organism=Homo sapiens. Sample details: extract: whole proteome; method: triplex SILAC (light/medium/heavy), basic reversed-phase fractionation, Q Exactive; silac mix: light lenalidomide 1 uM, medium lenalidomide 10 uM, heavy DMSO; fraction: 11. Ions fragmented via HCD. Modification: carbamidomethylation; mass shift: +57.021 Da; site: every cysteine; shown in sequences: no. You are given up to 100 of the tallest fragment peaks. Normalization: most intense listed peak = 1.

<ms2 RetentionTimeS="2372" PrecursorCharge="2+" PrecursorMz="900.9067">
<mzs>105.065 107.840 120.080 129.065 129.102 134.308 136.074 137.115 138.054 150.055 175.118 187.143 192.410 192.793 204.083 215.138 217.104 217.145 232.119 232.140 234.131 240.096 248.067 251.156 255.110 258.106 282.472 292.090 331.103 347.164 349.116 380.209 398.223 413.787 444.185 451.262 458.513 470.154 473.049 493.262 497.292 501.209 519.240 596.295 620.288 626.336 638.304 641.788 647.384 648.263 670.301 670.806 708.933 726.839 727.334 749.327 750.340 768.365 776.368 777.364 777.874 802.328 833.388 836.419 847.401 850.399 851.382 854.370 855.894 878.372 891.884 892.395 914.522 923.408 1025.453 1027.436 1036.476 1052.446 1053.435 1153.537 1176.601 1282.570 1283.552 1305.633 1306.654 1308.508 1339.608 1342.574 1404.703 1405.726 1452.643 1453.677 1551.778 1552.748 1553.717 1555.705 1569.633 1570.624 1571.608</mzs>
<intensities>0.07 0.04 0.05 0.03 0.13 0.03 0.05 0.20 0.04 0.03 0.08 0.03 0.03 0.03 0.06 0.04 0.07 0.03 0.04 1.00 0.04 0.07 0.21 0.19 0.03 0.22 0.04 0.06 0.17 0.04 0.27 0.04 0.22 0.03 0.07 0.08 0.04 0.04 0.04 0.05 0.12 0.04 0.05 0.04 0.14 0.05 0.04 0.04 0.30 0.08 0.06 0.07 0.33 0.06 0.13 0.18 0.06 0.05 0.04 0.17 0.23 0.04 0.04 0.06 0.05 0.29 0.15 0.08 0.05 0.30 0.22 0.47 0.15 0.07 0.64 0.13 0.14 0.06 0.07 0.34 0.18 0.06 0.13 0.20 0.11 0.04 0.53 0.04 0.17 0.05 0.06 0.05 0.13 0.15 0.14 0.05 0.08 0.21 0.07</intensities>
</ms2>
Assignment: SCTLGEKFEETTADGR
Estimated confidence: 0.99
Other possibilities: none found
PTMs: only the fixed ones
Molecular formula: C73H117N21O30S
Calculated monoisotopic mass: 1799.7996 Da
Bonds covered: 12 of 15
Protein's organism: Homo sapiens
Order not fixed by the main ion series: S1-C2, G5-E6, T12-A13
What each peak is: immonium F at 120.080; y1+ at 175.118; int(TL-CO) at 187.143; int(TL) at 215.138; y2+ at 232.140; b2+ at 248.067; b3-H2O+ at 331.103; y3+ at 347.164; b3+ at 349.116; b4-H2O+ at 444.185; b5-H2O+ at 501.209; y5+ at 519.240; y6+ at 620.288; b11++ at 641.788; b6+ at 648.263; y12++ at 670.301; y12++ isotope at 670.806; y13++ at 726.839; y7+ at 749.327; y14-H2O++ at 768.365; b7+ at 776.368; y14++ at 777.364; y8+ at 878.372; precursor-H2O++ at 891.884; precursor-NH3++ at 892.395; b8+ at 923.408; y9+ at 1025.453; b9+ at 1052.446; y10+ at 1153.537; b11+ at 1282.570; y12+ at 1339.608; y14+ at 1553.717; b14+ at 1569.633